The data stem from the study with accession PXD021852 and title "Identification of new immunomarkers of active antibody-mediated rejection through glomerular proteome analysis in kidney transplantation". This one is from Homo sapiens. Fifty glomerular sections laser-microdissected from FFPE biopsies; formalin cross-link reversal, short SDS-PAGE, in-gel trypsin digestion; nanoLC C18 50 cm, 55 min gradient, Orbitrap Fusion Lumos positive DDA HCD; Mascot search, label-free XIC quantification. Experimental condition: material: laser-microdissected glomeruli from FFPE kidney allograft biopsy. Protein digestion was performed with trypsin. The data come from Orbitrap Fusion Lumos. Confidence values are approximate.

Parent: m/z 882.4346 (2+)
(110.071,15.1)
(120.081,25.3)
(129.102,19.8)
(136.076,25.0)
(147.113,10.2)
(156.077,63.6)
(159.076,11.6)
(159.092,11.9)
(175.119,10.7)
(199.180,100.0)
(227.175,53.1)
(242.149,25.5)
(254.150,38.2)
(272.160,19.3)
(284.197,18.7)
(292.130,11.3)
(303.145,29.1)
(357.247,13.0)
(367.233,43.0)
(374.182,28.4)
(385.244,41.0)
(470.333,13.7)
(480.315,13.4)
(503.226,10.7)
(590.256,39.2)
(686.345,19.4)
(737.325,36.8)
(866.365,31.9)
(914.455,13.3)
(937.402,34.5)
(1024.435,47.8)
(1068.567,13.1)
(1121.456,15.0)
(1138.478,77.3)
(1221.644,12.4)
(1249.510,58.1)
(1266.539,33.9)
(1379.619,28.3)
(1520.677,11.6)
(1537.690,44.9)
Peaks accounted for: y1 = 156.08; y2 = 303.15; y3 = 374.18; y4 = 503.23; y5 = 590.26; y6 = 737.33; y7 = 866.37; y8 = 937.40; y9 = 1024.44; y10 = 1138.48; y11 = 1266.54; y12 = 1379.62; y14 = 1537.69; b2 = 227.18; b3 = 284.20; b4 = 385.24; y10-NH3 = 1121.46; y11-NH3 = 1249.51; b4-H2O = 367.23; b5-H2O = 480.32; a2 = 199.18; a4 = 357.25; internal GT = 159.08; internal LQ = 242.15; internal IGT-H2O = 254.15; internal IGT = 272.16; immonium H = 110.07; immonium F = 120.08
Sequences that fit: {"IIGTLQNSAEFSEAFH": "99%"}
Mods: none; Explained intensity: 85%; Bonds covered: 14 of 15; Species: Homo sapiens; Measured neutral mass: 1762.855 Da; Termini: one end was not made by the enzyme; Residues whose order the peaks leave open: none